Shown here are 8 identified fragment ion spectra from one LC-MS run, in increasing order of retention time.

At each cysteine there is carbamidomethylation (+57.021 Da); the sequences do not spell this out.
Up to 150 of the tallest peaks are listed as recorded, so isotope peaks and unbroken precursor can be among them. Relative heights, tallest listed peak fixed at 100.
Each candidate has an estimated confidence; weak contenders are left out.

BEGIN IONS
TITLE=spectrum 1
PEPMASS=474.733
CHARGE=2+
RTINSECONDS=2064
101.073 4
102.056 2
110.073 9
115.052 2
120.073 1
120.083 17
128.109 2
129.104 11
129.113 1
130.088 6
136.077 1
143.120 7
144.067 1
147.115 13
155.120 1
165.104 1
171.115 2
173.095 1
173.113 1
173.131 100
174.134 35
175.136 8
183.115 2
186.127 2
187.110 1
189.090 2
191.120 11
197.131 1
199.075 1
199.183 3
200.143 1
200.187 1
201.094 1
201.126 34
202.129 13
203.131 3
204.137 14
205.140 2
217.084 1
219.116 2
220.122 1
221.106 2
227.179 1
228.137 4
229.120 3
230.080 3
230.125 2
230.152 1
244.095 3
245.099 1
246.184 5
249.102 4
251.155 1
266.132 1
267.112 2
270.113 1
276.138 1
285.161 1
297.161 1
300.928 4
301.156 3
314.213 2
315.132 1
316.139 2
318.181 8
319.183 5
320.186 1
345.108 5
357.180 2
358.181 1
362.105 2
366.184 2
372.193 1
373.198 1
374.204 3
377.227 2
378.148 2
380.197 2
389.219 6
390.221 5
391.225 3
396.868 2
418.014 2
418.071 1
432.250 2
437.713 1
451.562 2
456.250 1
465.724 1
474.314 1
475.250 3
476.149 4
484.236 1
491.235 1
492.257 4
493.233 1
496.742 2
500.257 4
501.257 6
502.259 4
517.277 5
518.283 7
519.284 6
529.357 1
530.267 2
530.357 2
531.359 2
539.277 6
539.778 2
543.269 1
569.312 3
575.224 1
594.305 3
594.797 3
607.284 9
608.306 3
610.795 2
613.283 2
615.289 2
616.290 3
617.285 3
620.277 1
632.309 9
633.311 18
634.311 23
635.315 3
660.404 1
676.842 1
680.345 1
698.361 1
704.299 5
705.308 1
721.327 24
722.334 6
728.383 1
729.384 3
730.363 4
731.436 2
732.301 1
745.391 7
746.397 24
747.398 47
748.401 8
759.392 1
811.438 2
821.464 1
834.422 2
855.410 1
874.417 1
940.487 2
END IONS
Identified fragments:
147.115: y1 +K
246.184: y2 +V
377.227: y3 +M
492.257: y4 +D
607.284: y5 +D
721.327: y6 +N
834.422: y7 +L
115.052: b2 +GG
228.137: b3 +L
129.104: y1-18
130.088: y1-17
704.299: y6-17
874.417: y8-17
200.143: a3
465.724: parent-18^2
705.308: y6-17+i
722.334: y6+i
Suggested sequence: GGLNDDMVK (90%)
Elemental formula: C38H65N11O15S | Explained intensity: 13% | Organism: Carnobacterium maltaromaticum | Observed mass: 947.451 Da
Probable co-eluting peptide: AFQHEIEHLDGK, charge 3, m/z 475.24; its peaks: y2 204.137, b2 219.116, y4 432.250, b4 484.236, y5 569.312, b5 613.283, y6 698.361, y7 811.438, b7 855.410, y8 940.487

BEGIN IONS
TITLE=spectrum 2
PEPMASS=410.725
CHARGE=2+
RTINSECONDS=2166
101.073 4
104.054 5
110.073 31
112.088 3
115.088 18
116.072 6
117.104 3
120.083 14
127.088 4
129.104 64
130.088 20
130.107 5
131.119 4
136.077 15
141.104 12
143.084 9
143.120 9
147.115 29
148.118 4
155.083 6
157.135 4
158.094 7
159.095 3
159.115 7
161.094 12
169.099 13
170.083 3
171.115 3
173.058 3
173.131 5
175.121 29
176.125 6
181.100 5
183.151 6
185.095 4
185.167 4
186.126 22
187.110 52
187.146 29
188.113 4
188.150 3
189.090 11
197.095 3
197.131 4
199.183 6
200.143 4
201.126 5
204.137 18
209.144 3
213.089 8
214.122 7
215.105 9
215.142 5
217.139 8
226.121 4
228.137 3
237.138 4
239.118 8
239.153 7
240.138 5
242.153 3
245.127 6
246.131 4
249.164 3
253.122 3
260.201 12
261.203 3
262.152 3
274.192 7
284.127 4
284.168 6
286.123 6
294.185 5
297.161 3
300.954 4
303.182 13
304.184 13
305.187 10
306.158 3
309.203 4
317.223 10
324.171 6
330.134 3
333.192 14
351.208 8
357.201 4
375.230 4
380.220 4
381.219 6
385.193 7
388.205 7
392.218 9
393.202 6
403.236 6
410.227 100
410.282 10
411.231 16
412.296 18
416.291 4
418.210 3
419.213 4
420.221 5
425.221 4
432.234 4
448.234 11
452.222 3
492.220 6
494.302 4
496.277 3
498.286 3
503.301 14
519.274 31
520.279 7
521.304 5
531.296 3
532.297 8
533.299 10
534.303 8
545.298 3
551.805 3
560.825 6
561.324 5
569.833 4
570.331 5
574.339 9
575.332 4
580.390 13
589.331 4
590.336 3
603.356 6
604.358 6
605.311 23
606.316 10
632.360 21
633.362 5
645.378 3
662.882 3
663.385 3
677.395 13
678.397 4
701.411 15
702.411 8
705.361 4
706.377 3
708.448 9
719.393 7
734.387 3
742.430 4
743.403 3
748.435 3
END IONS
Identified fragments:
175.121: y1 +R
262.152: y2 +S
448.234: y3 +W
519.274: y4 +A
632.360: y5 +I
719.393: y6 +S
189.090: b2 +TS
158.094: y1-17
245.127: y2-17
161.094: a2
112.088: immonium R-17
159.095: immonium W
176.125: y1+i
520.279: y4+i
633.362: y5+i
Suggested sequence: TSIAWSR (90%)
Elemental formula: C36H57N11O11 | Explained intensity: 12% | Observed mass: 819.435 Da
Probable co-eluting peptide: VNVSVHTAKPGMVIGK, charge 4, m/z 409.99; its peaks: y1 147.115, y2 204.137, b2 214.122, y3 317.223, y4 416.291, y6 604.358, y7 701.411

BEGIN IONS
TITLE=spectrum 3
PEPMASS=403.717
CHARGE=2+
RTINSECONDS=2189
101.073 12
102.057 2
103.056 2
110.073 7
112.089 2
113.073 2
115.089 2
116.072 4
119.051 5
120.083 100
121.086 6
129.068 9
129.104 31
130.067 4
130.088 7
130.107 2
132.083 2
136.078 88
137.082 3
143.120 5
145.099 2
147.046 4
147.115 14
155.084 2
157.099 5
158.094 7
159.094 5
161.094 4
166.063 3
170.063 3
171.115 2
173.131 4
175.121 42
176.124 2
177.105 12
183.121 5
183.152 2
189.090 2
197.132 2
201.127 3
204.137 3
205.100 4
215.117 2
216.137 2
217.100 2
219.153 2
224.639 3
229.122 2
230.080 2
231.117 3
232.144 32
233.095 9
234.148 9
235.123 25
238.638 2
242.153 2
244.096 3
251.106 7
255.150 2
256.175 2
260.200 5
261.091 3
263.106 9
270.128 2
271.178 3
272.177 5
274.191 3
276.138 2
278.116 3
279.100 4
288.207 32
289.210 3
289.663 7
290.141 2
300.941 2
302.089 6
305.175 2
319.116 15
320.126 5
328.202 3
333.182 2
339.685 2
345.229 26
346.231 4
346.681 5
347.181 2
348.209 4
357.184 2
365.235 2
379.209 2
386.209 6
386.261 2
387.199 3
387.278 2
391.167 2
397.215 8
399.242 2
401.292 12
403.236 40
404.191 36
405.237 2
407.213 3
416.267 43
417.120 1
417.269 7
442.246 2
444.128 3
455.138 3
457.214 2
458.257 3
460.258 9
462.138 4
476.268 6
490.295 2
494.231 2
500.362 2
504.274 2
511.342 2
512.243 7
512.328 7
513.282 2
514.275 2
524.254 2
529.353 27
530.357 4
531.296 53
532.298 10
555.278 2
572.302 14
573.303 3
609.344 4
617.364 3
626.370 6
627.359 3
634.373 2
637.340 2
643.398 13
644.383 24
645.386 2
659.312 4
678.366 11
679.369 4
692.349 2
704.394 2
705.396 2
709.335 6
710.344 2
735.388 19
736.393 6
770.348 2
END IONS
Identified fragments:
175.121: y1 +R
288.207: y2 +I
345.229: y3 +G
416.267: y4 +A
531.296: y5 +D
678.366: y6 +F
339.685: y6^2
735.388: y7 +G
129.068: b2 +AG
276.138: b3 +F
391.167: b4 +D
158.094: y1-17
271.178: y2-17
328.202: y3-17
399.242: y4-17
513.282: y5-18
101.073: a2
242.153: internal AGI
244.096: internal DAG
320.126: internal GFD
357.184: internal DAGI
112.089: immonium R-17
120.083: immonium F
121.086: immonium F+i
176.124: y1+i
289.210: y2+i
346.231: y3+i
417.269: y4+i
532.298: y5+i
679.369: y6+i
736.393: y7+i
Suggested sequence: AGFDAGIR (99%)
Elemental formula: C35H55N11O11 | Explained intensity: 36% | Organism: Carnobacterium maltaromaticum | Observed mass: 805.419 Da

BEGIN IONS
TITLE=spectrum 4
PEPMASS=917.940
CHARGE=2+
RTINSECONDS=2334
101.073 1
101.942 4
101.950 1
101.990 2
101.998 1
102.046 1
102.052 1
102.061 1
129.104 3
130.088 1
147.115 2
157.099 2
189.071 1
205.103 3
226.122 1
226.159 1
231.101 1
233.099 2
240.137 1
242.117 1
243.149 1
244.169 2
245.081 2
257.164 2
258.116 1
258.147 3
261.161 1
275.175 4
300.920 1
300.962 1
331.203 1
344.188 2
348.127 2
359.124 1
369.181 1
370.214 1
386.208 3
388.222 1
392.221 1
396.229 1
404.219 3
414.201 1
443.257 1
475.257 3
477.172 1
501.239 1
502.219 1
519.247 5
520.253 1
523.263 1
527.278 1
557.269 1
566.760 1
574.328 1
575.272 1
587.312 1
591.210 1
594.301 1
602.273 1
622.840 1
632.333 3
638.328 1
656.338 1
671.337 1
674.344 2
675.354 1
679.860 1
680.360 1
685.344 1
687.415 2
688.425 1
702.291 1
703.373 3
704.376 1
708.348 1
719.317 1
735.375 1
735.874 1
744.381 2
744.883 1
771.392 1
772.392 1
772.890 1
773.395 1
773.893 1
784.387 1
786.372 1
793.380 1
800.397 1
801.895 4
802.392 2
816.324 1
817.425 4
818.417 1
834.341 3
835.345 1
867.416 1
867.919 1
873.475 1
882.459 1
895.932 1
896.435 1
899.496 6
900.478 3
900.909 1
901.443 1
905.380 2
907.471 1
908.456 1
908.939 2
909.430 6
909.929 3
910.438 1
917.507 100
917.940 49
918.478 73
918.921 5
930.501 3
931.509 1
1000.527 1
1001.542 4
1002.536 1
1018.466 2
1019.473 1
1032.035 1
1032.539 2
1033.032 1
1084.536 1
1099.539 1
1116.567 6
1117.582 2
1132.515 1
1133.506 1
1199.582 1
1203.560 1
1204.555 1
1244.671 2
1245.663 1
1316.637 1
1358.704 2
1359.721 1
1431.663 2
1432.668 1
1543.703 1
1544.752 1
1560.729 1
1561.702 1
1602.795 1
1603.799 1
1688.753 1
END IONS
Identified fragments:
147.115: y1 +K
275.175: y2 +Q
404.219: y3 +E
519.247: y4 +D
632.333: y5 +L
703.373: y6 +A
930.501: y8 +LN
1001.542: y9 +A
1116.567: y10 +D
1244.671: y11 +K
622.840: y11^2
1358.704: y12 +N
679.860: y12^2
744.381: y13^2 +E
1602.795: y14 +D
801.895: y14^2
867.416: y15^2 +M
233.099: b2 +TM
348.127: b3 +D
477.172: b4 +E
719.317: b6 +NK
834.341: b7 +D
905.380: b8 +A
1018.466: b9 +L
1132.515: b10 +N
566.760: b10^2
602.273: b11^2 +A
1316.637: b12 +L
1431.663: b13 +D
1688.753: b15 +EQ
129.104: y1-18
130.088: y1-17
257.164: y2-18
258.147: y2-17
386.208: y3-18
501.239: y4-18
502.219: y4-17
800.397: y7-17
1099.539: y10-17
735.375: y13-18^2
793.380: y14-17^2
702.291: b6-17
816.324: b7-18
205.103: a2
908.939: parent-18^2
909.430: parent-17^2
917.940: parent^2
243.149: internal NK
245.081: internal DE
359.124: internal DEN
370.214: internal ALNA
414.201: internal DALN
101.073: immonium Q
520.253: y4+i
680.360: y12^2+i
704.376: y6+i
735.874: y13-18^2+i
744.883: y13^2+i
802.392: y14^2+i
835.345: b7+i
867.919: y15^2+i
909.929: parent-17^2+i
910.438: parent-17^2+2i
931.509: y8+i
1019.473: b9+i
1432.668: b13+i
1603.799: y14+i
Suggested sequence: TMDENKDALNALDEQK (99%)
Elemental formula: C74H123N21O31S | Explained intensity: 37% | Organism: Carnobacterium maltaromaticum | Observed mass: 1833.865 Da

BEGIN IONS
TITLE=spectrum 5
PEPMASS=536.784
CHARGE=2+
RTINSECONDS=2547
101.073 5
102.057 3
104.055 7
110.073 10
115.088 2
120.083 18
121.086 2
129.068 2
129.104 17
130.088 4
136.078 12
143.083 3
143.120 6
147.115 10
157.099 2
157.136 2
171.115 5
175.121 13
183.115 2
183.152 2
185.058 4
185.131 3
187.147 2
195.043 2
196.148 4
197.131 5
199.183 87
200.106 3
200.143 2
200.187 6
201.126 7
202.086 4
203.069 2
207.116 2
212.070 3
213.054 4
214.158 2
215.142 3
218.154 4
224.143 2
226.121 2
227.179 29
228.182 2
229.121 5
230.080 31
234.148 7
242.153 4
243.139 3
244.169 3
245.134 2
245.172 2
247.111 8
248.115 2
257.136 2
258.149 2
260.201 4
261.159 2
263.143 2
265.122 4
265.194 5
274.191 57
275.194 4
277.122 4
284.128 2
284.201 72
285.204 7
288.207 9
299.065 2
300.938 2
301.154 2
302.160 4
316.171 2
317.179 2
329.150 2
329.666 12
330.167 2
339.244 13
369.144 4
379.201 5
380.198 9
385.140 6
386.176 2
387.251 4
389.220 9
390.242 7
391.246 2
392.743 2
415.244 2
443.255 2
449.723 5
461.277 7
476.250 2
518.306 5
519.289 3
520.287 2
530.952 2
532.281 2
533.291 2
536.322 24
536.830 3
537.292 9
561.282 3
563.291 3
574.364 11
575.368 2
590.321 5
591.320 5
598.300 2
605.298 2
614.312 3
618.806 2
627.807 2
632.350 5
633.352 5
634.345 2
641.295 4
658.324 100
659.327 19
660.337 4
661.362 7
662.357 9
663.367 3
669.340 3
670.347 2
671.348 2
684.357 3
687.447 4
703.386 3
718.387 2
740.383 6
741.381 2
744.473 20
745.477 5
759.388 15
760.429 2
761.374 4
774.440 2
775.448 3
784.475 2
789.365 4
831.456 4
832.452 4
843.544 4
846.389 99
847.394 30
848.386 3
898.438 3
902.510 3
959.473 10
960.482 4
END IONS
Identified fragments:
175.121: y1 +R
274.191: y2 +V
389.220: y3 +D
658.324: y6 +PGD
329.666: y6^2
789.365: y7 +M
846.389: y8 +G
959.473: y9 +I
227.179: b2 +II
284.201: b3 +G
415.244: b4 +M
898.438: b9
641.295: y6-17
199.183: a2
143.120: internal IG-28
171.115: internal IG
302.160: internal IGM
385.140: internal PGDD
104.055: immonium M
200.187: a2+i
228.182: b2+i
275.194: y2+i
285.204: b3+i
330.167: y6^2+i
659.327: y6+i
847.394: y8+i
960.482: y9+i
Suggested sequence: IIGMPGDDVR (99%)
Elemental formula: C45H77N13O15S | Explained intensity: 52% | Organism: Carnobacterium maltaromaticum | Observed mass: 1071.553 Da
Probable co-eluting peptide: DNVGIIAGVSK, charge 2, m/z 536.81; its peaks: y1 147.115, b2 230.080, y2 234.148, b3 329.150, y4 390.242, y5 461.277, y6 574.364, y7 687.447, y8 744.473, y9 843.544

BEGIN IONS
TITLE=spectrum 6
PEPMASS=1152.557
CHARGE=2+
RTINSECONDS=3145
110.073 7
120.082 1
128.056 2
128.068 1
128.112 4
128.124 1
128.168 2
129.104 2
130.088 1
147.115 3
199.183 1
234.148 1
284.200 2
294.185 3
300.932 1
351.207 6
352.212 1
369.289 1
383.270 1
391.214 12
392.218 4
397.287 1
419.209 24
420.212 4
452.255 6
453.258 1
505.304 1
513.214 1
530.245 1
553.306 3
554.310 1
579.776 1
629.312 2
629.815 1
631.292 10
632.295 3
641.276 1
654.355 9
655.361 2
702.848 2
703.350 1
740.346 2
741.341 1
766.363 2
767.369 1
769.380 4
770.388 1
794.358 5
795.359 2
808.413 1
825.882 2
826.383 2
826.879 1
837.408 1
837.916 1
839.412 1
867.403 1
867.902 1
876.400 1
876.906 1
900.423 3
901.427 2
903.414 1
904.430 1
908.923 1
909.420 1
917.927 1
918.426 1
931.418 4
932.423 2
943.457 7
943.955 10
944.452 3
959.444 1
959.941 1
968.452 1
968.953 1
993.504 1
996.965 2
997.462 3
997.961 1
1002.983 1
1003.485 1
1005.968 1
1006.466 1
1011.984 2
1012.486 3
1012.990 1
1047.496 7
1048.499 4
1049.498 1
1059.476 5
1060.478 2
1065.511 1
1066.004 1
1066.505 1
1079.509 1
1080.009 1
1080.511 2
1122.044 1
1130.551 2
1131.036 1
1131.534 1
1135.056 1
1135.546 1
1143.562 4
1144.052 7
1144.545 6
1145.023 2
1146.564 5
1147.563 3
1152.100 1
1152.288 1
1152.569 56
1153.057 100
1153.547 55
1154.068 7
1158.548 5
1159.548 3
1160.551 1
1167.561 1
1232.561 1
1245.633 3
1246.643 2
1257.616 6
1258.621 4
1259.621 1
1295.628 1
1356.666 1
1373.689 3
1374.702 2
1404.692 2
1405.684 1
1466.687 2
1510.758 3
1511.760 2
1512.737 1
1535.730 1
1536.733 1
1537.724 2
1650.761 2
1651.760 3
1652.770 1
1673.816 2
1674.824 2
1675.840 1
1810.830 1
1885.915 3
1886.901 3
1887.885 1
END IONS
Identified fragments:
147.115: y1 +K
294.185: y2 +F
351.207: y3 +G
452.255: y4 +T
553.306: y5 +T
654.355: y6 +T
769.380: y7 +D
900.423: y8 +M
1047.496: y9 +F
1146.564: y10 +V
1245.633: y11 +V
1373.689: y12 +Q
1510.758: y13 +H
1673.816: y14 +Y
837.408: y14^2
1885.915: y16 +PD
943.457: y16^2
1011.984: y17^2 +H
419.209: b4
631.292: b6 +PD
794.358: b7 +Y
931.418: b8 +H
1059.476: b9 +Q
1158.548: b10 +V
579.776: b10^2
1257.616: b11 +V
629.312: b11^2
1404.692: b12 +F
702.848: b12^2
1535.730: b13 +M
1650.761: b14 +D
825.882: b14^2
876.400: b15^2 +T
1005.968: b18^2 +TTG
1079.509: b19^2 +F
129.104: y1-18
130.088: y1-17
1356.666: y12-17
1002.983: y17-18^2
867.403: b15-18^2
867.902: b15-17^2
917.927: b16-18^2
918.426: b16-17^2
968.452: b17-18^2
996.965: b18-18^2
391.214: a4
766.363: a7
1130.551: a10
1143.562: parent-18^2
1144.052: parent-17^2
513.214: internal HPDY
641.276: internal PDYHQ
740.346: internal PDYHQV
110.073: immonium H
120.082: immonium F
352.212: y3+i
392.218: a4+i
420.212: b4+i
453.258: y4+i
554.310: y5+i
629.815: b11^2+i
632.295: b6+i
655.361: y6+i
703.350: b12^2+i
767.369: a7+i
770.388: y7+i
795.359: b7+i
826.383: b14^2+i
826.879: b14^2+2i
837.916: y14^2+i
876.906: b15^2+i
901.427: y8+i
932.423: b8+i
943.955: y16^2+i
944.452: y16^2+2i
968.953: b17-18^2+i
997.462: b18-18^2+i
997.961: b18-18^2+2i
1003.485: y17-18^2+i
1006.466: b18^2+i
1012.486: y17^2+i
1012.990: y17^2+2i
1048.499: y9+i
1049.498: y9+2i
1060.478: b9+i
1080.009: b19^2+i
1080.511: b19^2+2i
1144.545: parent-17^2+i
1147.563: y10+i
1159.548: b10+i
1160.551: b10+2i
1246.643: y11+i
1258.621: b11+i
1259.621: b11+2i
1374.702: y12+i
1405.684: b12+i
1511.760: y13+i
1536.733: b13+i
1537.724: b13+2i
1651.760: b14+i
1652.770: b14+2i
1674.824: y14+i
1675.840: y14+2i
Suggested sequence: (pyro)-QGIHPDYHQVVFMDTTTGFK (99%)
Elemental formula: C105H150N26O31S | Explained intensity: 52% | Organism: Carnobacterium maltaromaticum | Observed mass: 2303.099 Da

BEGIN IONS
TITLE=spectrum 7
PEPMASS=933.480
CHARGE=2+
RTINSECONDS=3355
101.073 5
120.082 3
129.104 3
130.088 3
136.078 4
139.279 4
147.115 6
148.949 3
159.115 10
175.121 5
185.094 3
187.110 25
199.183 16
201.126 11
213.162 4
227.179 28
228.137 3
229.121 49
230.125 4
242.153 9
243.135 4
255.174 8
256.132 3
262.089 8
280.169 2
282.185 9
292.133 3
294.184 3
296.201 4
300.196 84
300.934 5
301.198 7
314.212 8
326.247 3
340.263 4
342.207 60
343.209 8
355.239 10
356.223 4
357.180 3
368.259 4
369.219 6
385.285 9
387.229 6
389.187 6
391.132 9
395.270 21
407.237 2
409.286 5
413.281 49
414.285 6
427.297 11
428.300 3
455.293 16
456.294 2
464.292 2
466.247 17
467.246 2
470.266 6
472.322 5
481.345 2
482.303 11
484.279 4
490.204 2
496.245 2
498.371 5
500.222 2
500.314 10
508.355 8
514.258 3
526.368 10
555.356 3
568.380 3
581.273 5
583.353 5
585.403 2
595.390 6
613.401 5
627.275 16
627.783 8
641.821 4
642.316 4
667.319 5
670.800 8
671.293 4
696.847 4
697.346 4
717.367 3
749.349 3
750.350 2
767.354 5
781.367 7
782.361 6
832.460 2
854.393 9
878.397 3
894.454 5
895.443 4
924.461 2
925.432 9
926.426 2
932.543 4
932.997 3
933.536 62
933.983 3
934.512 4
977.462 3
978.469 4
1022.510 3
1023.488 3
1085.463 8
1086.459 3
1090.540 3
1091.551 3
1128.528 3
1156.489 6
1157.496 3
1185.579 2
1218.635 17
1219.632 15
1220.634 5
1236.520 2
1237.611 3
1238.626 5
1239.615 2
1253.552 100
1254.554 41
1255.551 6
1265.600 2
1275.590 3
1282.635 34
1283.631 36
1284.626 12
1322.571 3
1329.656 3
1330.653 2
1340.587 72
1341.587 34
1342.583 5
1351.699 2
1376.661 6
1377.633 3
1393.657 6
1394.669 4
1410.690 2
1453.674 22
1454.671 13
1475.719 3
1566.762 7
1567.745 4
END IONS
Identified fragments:
175.121: y1 +R
466.247: y3 +QY
581.273: y4 +D
767.354: y5 +W
854.393: y6 +S
925.432: y7 +A
1085.463: y8 +C
1156.489: y9 +A
1253.552: y10 +P
627.275: y10^2
1340.587: y11 +S
670.800: y11^2
1453.674: y12 +L
1566.762: y13 +L
187.110: b2 +SV
300.196: b3 +I
413.281: b4 +L
526.368: b5 +L
613.401: b6 +S
749.349: y5-18
1236.520: y10-17
1322.571: y11-18
282.185: b3-18
395.270: b4-18
508.355: b5-18
595.390: b6-18
159.115: a2
385.285: a4
498.371: a5
585.403: a6
185.094: internal SP
199.183: internal IL-28
201.126: internal LS
213.162: internal VI
227.179: internal IL
256.132: internal SPA
292.133: internal QY
296.201: internal LLS-18
314.212: internal LLS
326.247: internal VIL
340.263: internal ILL
369.219: internal LSPA
427.297: internal ILLS
101.073: immonium Q
136.078: immonium Y
301.198: b3+i
414.285: b4+i
428.300: internal ILLS+i
467.246: y3+i
750.350: y5-18+i
1086.459: y8+i
1157.496: y9+i
1254.554: y10+i
1255.551: y10+2i
1341.587: y11+i
1342.583: y11+2i
1454.671: y12+i
Suggested sequence: SVILLSPACASWDQYR (99%)
Elemental formula: C83H128N22O25S | Explained intensity: 54% | Organism: Carnobacterium maltaromaticum | Observed mass: 1864.945 Da
Probable co-eluting peptide: VELLQPYQINMEM(ox)IK, charge 2, m/z 932.99; its peaks: y1 147.115, b2 229.121, b3 342.207, y3 407.237, b4 455.293, b5 583.353, y6 781.367, y7 894.454, y8 1022.510, y9 1185.579, y10 1282.635, y11 1410.690

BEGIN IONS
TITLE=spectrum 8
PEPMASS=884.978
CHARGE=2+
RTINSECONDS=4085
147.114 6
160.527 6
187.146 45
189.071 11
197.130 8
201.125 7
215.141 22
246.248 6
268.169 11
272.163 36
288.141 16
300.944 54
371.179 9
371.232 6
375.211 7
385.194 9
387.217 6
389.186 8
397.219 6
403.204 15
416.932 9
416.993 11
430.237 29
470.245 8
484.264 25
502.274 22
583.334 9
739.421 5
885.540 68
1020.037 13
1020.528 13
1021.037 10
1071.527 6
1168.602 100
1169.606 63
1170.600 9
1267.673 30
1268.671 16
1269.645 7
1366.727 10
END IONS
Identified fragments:
147.114: y1 +K
1168.602: y10
1267.673: y11 +V
1366.727: y12 +V
215.141: b2 +TI
272.163: b3 +G
403.204: b4 +M
502.274: b5 +V
470.245: y8-17^2
197.130: b2-18
385.194: b4-18
484.264: b5-18
583.334: b6-18
187.146: a2
375.211: a4
189.071: internal GM
201.125: internal VT
288.141: internal GMV
1169.606: y10+i
1170.600: y10+2i
1268.671: y11+i
Suggested sequence: TIGMVVPDVTDLFFSK (90%)
Elemental formula: C82H129N17O24S | Explained intensity: 63% | Organism: Carnobacterium maltaromaticum | Observed mass: 1767.941 Da

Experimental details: The sample: material: bacterial cells; medium: meat simulation medium; time: exponential growth phase. Enzyme used for proteolysis: trypsin. Mass spectrometer Q Exactive HF-X, fragmentation HCD.